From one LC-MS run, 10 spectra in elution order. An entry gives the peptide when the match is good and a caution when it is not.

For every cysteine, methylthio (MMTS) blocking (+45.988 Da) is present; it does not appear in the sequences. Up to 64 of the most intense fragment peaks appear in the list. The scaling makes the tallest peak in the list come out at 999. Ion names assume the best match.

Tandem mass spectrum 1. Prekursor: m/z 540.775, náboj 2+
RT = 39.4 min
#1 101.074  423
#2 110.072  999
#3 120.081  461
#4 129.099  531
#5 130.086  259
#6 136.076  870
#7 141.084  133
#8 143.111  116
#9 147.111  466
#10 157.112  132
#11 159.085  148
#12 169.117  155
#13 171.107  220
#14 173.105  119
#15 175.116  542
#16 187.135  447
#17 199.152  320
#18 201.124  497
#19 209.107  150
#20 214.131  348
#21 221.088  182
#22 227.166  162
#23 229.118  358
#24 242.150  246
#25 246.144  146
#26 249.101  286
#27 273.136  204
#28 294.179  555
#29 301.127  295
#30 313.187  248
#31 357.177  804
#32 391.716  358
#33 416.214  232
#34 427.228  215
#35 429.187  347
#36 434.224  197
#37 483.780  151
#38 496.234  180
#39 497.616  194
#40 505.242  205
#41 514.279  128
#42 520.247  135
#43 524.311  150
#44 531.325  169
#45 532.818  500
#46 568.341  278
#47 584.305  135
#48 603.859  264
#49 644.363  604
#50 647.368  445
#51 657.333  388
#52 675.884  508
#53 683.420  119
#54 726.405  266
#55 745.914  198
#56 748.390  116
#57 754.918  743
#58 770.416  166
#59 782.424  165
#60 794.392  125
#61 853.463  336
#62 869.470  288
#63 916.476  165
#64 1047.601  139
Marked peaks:
147.111	y1 +K
434.224	y4 +TGE
644.363	y6 +PI
916.476	y9 +GTN
221.088	b2 +YG
130.086	y1-NH3
416.214	y4-H2O
136.076	imm(Y)
Best candidate: YGTNPITGEK at M+1 [likely]

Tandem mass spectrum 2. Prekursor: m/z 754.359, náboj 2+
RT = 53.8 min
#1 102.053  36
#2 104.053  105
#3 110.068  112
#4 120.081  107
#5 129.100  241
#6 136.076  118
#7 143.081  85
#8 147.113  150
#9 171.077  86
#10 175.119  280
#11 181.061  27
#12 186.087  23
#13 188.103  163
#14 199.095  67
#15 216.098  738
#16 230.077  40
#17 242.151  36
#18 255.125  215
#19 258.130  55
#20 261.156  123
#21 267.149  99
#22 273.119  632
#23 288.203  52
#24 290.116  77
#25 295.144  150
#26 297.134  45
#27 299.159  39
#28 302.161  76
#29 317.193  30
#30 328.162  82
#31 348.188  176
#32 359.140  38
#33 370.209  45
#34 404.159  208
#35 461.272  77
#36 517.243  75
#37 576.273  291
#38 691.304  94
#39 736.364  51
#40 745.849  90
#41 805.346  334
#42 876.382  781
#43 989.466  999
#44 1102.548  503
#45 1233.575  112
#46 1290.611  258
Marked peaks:
175.119	y1 +R
576.273	y5
691.304	y6 +D
805.346	y7 +N
876.382	y8 +A
989.466	y9 +L
1102.548	y10 +I
1290.611	y12 +GM
216.098	b2 +NT
273.119	b3 +G
404.159	b4 +M
517.243	b5 +I
188.103	a2
186.087	AN internal
230.077	ND internal
290.116	TGM internal
104.053	imm(M)
Best candidate: NTGMILANDSNAER at M+2 [confident]
Chemical formula: C59H100N20O24S; Bond coverage: 9 of 13; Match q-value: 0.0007; Organism: Gallus gallus

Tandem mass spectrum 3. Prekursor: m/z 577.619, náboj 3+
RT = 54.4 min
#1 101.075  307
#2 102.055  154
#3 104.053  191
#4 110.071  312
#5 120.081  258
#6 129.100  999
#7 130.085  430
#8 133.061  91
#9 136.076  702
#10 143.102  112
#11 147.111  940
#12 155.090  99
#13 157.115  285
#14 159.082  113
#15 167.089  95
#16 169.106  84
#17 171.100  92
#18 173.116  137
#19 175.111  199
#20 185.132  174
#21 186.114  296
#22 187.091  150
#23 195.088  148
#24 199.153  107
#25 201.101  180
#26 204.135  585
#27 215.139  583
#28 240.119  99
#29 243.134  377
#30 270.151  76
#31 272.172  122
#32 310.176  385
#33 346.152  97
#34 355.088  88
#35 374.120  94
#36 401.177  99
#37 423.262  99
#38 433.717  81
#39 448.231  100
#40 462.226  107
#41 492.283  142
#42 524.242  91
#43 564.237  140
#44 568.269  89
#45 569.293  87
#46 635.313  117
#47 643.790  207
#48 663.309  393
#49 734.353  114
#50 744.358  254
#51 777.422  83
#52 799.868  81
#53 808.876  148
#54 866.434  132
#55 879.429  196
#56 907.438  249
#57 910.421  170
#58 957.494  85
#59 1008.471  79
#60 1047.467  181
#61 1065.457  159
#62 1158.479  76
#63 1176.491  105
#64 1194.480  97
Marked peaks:
147.111	y1 +K
310.176	y2 +Y
423.262	y3 +I
910.421	y7
1047.467	y8 +H
524.242	y8(2+)
744.358	y12(2+)
808.876	y13(2+) +E
243.134	b2 +IE
130.085	y1-NH3
643.790	y10-NH3(2+)
799.868	y13-H2O(2+)
215.139	a2
102.055	imm(E)
110.071	imm(H)
136.076	imm(Y)
Best candidate: IEALQQHENEDIYK at M+1 [confident]
Chemical formula: C75H116N20O27; Bond coverage: 7 of 13; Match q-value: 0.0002; Organism: Gallus gallus

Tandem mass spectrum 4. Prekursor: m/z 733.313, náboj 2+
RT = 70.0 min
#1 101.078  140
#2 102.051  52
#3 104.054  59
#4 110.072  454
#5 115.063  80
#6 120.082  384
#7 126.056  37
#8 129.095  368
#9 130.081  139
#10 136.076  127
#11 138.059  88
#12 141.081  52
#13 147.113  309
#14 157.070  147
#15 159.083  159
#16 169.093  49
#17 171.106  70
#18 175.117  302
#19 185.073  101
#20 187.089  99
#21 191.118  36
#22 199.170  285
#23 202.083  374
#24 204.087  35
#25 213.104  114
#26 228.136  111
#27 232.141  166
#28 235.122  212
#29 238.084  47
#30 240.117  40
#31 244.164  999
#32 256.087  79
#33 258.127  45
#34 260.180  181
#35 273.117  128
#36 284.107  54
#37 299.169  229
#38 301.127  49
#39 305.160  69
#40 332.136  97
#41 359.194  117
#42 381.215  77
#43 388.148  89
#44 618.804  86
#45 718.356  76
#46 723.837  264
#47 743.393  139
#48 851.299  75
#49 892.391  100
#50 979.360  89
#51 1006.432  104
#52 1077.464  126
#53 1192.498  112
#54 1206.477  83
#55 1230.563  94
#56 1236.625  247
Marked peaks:
147.113	y1 +K
244.164	y2 +P
359.194	y3 +D
743.393	y7
892.391	y8 +C
1006.432	y9 +N
1077.464	y10 +A
1192.498	y11 +D
202.083	b2 +NS
273.117	b3 +A
388.148	b4 +D
Best candidate: NSADANCGDVIDPK at M+1 [confident]
Chemical formula: C57H93N17O24S2; Bond coverage: 9 of 13; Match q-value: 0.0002

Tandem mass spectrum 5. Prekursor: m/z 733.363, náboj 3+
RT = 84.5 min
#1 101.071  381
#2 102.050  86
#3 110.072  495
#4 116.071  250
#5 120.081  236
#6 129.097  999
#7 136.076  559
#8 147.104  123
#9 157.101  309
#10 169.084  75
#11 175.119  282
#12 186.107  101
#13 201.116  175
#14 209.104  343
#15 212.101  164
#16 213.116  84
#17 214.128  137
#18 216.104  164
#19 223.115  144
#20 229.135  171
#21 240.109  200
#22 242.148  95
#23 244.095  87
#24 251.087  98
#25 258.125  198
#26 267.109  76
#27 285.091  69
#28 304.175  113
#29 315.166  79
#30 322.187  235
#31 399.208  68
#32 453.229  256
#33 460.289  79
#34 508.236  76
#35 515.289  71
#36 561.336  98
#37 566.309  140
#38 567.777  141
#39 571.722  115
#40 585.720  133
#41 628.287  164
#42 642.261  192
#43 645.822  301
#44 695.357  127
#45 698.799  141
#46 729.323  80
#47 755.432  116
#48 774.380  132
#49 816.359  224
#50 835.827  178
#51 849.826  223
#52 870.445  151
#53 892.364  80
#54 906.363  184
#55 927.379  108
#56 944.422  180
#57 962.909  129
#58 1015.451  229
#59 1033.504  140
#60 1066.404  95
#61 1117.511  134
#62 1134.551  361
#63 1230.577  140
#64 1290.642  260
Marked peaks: -
Best candidate: no reliable match

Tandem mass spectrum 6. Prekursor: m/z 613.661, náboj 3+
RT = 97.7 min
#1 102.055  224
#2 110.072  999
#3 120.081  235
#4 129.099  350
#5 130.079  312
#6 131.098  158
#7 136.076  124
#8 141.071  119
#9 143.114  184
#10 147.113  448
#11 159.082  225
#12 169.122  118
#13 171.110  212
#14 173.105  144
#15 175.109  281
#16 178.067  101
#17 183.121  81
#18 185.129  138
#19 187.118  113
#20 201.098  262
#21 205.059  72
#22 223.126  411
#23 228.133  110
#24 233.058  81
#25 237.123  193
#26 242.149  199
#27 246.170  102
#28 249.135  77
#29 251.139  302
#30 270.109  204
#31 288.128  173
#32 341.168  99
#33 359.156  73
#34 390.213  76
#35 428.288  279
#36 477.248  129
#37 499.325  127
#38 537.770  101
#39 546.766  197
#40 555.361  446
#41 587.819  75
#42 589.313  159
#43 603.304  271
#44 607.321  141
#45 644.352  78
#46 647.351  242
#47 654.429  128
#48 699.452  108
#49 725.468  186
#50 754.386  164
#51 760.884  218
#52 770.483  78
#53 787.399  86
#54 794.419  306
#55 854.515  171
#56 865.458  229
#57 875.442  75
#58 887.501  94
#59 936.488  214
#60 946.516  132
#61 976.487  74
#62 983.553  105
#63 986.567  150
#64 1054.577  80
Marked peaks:
147.113	y1 +K
946.516	y9
607.321	b5
754.386	b6 +F
546.766	b9(2+) +HSN
603.304	b10(2+) +L
760.884	b13(2+) +ISD
251.139	y5-H2O(2+)
589.313	b5-H2O
537.770	b9-H2O(2+)
787.399	b14-H2O(2+)
102.055	imm(E)
110.072	imm(H)
120.081	imm(F)
Best candidate: HLNLEFHSNLISDAVK at M+2 [likely]

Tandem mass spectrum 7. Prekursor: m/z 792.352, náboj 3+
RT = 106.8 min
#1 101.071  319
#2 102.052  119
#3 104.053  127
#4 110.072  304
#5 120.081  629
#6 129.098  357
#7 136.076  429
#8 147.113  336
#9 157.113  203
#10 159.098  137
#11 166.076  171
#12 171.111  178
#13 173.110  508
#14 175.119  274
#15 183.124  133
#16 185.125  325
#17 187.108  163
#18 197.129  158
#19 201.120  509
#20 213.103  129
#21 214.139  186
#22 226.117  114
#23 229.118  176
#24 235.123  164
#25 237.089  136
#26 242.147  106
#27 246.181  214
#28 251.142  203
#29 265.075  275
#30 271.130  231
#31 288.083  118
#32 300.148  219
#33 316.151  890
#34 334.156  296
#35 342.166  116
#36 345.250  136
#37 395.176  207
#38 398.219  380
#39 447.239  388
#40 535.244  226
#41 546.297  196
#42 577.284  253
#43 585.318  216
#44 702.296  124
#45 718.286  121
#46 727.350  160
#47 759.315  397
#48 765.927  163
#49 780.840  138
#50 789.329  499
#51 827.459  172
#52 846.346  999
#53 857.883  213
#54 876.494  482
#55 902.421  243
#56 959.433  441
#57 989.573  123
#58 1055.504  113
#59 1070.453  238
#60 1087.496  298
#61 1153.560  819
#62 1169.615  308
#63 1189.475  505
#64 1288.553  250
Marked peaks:
147.113	y1 +K
246.181	y2 +V
395.176	y3 +C
702.296	y6 +SGY
759.315	y7 +G
846.346	y8 +S
959.433	y9 +I
1087.496	y10 +Q
718.286	b6
789.329	b7 +A
902.421	b8 +I
1189.475	b11 +DDG
1288.553	b12 +V
1070.453	y10-NH3
535.244	y10-H2O(2+)
288.083	DDG internal
101.071	imm(Q)
110.072	imm(H)
120.081	imm(F)
136.076	imm(Y)
Best candidate: FFHN(+0.98)GNAIDDGVQISGSGYCVK [likely]; else FFHNGN(+0.98)AIDDGVQISGSGYCVK [unlikely]

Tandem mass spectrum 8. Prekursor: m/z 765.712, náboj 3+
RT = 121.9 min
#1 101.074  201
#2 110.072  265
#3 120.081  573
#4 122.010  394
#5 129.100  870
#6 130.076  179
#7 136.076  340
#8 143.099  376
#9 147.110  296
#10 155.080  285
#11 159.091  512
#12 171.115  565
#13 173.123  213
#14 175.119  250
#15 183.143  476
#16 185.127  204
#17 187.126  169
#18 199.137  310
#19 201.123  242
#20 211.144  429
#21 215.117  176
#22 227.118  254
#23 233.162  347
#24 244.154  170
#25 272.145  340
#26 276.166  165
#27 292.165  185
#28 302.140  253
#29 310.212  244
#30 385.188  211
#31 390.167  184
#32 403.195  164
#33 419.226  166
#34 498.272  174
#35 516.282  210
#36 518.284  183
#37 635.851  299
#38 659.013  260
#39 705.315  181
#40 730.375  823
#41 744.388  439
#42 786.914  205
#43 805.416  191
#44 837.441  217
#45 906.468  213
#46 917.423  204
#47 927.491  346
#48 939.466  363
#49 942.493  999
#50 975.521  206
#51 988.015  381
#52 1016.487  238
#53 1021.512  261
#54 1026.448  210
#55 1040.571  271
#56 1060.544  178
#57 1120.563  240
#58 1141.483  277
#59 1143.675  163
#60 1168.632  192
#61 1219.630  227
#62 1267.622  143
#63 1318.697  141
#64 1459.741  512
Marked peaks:
147.110	y1 +K
419.226	y5
744.388	y8 +PVE
942.493	y10 +PT
1459.741	y14
730.375	y14(2+)
786.914	y15(2+) +L
837.441	y16(2+) +T
988.015	y19(2+) +PGF
659.013	y19(3+)
171.115	b2 +LG
390.167	PEY internal
403.195	PGFT internal
516.282	PGFTL internal
120.081	imm(F)
136.076	imm(Y)
Best candidate: LGCPGFTLPEYKPTPVEGGASK at M+1 [probable]
Chemical formula: C103H160N24O31S2; Bond coverage: 9 of 21; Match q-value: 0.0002; Organism: Gallus gallus

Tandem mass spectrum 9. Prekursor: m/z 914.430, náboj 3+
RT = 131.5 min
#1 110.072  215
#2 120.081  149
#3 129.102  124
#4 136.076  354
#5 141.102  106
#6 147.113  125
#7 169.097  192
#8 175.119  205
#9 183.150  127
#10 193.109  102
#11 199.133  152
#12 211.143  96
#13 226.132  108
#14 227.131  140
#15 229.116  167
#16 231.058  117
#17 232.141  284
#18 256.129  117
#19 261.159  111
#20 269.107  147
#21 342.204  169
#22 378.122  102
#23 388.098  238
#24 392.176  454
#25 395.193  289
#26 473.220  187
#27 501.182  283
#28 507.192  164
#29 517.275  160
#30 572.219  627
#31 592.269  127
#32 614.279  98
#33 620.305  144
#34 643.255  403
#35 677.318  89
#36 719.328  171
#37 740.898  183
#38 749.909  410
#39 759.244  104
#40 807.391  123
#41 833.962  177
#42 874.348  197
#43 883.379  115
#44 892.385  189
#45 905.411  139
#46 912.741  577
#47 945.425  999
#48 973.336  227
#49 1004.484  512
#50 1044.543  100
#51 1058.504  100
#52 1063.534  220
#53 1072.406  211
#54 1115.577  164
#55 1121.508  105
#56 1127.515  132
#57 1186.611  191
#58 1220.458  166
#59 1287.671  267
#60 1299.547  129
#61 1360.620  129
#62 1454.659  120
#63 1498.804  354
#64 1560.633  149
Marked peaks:
175.119	y1 +R
232.141	y2 +G
517.275	y5 +AVD
719.328	y7 +SD
945.425	y9 +PE
473.220	y9(2+)
1058.504	y10 +L
1360.620	y13 +STN
807.391	y16(2+) +PGV
1004.484	y20(2+)
342.204	b3 +LLD
1127.515	b10
614.279	y6-H2O
395.193	EPPA internal
Best candidate: LLDCLEPPAEPGVSTNLPESDAVDGR at M+1 [probable]
Chemical formula: C115H186N30O43S2; Bond coverage: 10 of 25; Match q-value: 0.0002; Organism: Gallus gallus

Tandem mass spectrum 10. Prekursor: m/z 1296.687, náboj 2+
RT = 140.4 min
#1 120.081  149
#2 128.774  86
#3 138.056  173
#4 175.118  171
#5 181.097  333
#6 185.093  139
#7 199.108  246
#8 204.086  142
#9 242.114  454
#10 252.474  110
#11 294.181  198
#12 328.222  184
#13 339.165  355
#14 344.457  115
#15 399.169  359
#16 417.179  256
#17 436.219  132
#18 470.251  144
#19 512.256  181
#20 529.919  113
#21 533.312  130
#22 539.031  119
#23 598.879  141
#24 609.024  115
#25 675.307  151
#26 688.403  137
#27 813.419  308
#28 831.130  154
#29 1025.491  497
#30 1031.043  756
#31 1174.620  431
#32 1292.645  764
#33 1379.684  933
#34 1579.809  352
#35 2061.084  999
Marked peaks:
175.118	y1 +R
470.251	y4 +ASH
813.419	y7 +ETI
1025.491	y9 +PD
1292.645	y12 +PVA
1379.684	y13 +S
1579.809	y15 +SI
2061.084	y20
1031.043	y20(2+)
417.179	b4
399.169	b4-H2O
512.256	b5-H2O
181.097	PT-H2O internal
185.093	SP internal
199.108	PT internal
328.222	LTL internal
Best candidate: SMPTIPGLTLSISPVAPDETIASHR at M+2 [probable]
Chemical formula: C113H188N30O37S; Bond coverage: 9 of 24; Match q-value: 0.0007; Organism: Gallus gallus

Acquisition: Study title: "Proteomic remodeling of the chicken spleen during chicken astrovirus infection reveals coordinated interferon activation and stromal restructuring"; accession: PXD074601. Source organism: Gallus gallus. The sample: strain: specific-pathogen-free White Leghorn; material: spleen; time: 4 days post-infection. The digesting enzyme was trypsin. The peptides were measured on Q Exactive.